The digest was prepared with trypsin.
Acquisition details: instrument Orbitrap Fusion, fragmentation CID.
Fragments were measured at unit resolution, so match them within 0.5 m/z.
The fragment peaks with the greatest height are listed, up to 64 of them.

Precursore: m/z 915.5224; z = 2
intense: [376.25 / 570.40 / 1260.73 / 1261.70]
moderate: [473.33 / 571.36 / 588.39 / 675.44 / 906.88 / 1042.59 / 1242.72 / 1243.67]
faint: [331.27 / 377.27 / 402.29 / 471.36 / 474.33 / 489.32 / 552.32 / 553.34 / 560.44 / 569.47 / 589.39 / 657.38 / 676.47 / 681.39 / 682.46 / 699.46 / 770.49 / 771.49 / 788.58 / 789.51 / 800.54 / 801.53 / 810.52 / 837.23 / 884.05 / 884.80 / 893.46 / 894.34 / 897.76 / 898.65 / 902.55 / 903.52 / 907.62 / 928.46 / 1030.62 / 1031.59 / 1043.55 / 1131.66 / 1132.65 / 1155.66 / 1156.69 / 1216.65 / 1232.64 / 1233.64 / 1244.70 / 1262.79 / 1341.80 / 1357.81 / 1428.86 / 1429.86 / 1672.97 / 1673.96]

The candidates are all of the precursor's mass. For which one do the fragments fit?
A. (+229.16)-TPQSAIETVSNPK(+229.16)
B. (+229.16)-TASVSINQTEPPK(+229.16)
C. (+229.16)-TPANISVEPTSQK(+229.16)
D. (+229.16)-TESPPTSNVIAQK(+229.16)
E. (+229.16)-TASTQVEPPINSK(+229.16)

The answer is B.

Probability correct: 0.99
Peaks accounted for: 570.40 y3 | 1260.73 b10 | 1261.70 b10 isotope | 376.25 y1 | 571.36 y3 isotope | 1242.72 y9 | 906.88 p-H2O++ | 588.39 b4 | 473.33 y2 | 675.44 b5 | 1042.59 y7 | 1030.62 b8 | 489.32 b3 | 788.58 b6 | 1131.66 b9 | 770.49 b6-H2O | 681.39 y4-H2O | 800.54 y5 | 1043.55 y7 isotope | 1031.59 b8 isotope | 902.55 b7 | 1132.65 b9 isotope | 377.27 y1 isotope | 699.46 y4 | 402.29 b2 | 552.32 y3-H2O | 789.51 b6 isotope | 331.27 b1 | 903.52 b7 isotope | 560.44 a4 | 1429.86 y11 isotope | 1155.66 y8 | 589.39 b4 isotope | 1428.86 y11 | 657.38 b5-H2O | 676.47 b5 isotope | 801.53 y5 isotope | 1156.69 y8 isotope | 1341.80 y10 | 474.33 y2 isotope | 1357.81 b11 | 471.36 b3-H2O